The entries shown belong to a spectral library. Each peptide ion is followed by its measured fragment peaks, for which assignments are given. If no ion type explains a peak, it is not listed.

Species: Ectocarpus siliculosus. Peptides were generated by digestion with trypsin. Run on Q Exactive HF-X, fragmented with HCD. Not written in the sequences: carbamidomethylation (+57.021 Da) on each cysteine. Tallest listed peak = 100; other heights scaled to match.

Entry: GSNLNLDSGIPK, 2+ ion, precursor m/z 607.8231
- 84.081 (16) imm. K-17,
- 86.097 (49) imm. L/I,
- 87.056 (40) imm. N,
- 88.040 (4) imm. D,
- 101.108 (3) imm. K,
- 117.066 (4) a2,
- 127.050 (4) b2-18,
- 129.103 (31) y1-18,
- 130.086 (12) y1-17,
- 143.118 (3) internal GI-28,
- 145.061 (7) b2,
- 147.113 (31) y1,
- 171.113 (3) internal GI,
- 200.140 (17) internal NL-28,
- 202.083 (3) internal SN,
- 226.155 (13) y2-18,
- 228.135 (10) internal NL,
- 231.111 (3) a3,
- 241.094 (9) b3-18,
- 242.076 (3) b3-17,
- 244.166 (100) y2,
- 258.145 (4) internal SGI,
- 259.104 (25) b3,
- 344.194 (9) a4,
- 372.188 (6) b4,
- 373.174 (4) internal LDSG,
- 414.271 (2) y4,
- 501.306 (10) y5,
- 582.288 (4) b6-17,
- 599.314 (5) b6,
- 616.331 (14) y6,
- 729.417 (15) y7,
- 826.430 (3) y8-17,
- 843.458 (23) y8,
- 956.542 (7) y9
Conf.: almost certain

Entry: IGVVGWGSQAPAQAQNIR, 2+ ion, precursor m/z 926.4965
- 153.103 (3) b2-18,
- 159.092 (9) imm. W,
- 171.113 (8) b2,
- 175.119 (12) y1,
- 244.110 (6) internal GW,
- 256.166 (4) internal GVV,
- 270.182 (29) b3,
- 288.204 (4) y2,
- 301.130 (3) internal GWG,
- 313.188 (6) internal GVVG,
- 341.257 (7) a4,
- 343.179 (3) internal VGW,
- 344.155 (3) internal GSQA,
- 369.249 (4) b4,
- 398.278 (6) a5,
- 400.198 (6) internal VGWG,
- 402.246 (6) y3,
- 426.272 (3) b5,
- 530.309 (7) y4,
- 584.359 (9) a6,
- 601.344 (13) y5,
- 612.356 (6) b6,
- 729.402 (7) y6,
- 756.408 (100) b8,
- 800.439 (4) y7,
- 880.474 (5) y8-17,
- 884.465 (3) b9,
- 897.492 (94) y8,
- 955.496 (6) b10,
- 968.529 (38) y9,
- 1079.565 (3) y10-17,
- 1096.582 (16) y10,
- 1183.621 (20) y11,
- 1223.622 (5) y12-17,
- 1240.643 (60) y12,
- 1426.723 (15) y13,
- 1466.711 (3) y14-17,
- 1483.745 (35) y14
Conf.: almost certain

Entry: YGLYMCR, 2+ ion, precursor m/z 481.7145
- 86.097 (67) imm. L/I,
- 104.054 (3) imm. M,
- 112.087 (3) imm. R-17,
- 133.043 (2) imm. C(cam),
- 136.076 (100) imm. Y,
- 143.118 (5) internal GL-28,
- 158.093 (2) y1-17,
- 171.113 (2) internal GL,
- 175.119 (16) y1,
- 193.097 (9) a2,
- 221.092 (22) b2,
- 249.160 (5) internal LY-28,
- 277.155 (1) internal LY,
- 315.133 (2) y4^2,
- 318.122 (5) y2-17,
- 334.177 (4) b3,
- 335.149 (4) y2,
- 449.165 (2) y3-17,
- 466.190 (16) y3,
- 612.230 (1) y4-17,
- 629.253 (26) y4,
- 742.337 (9) y5,
- 799.359 (18) y6
Conf.: almost certain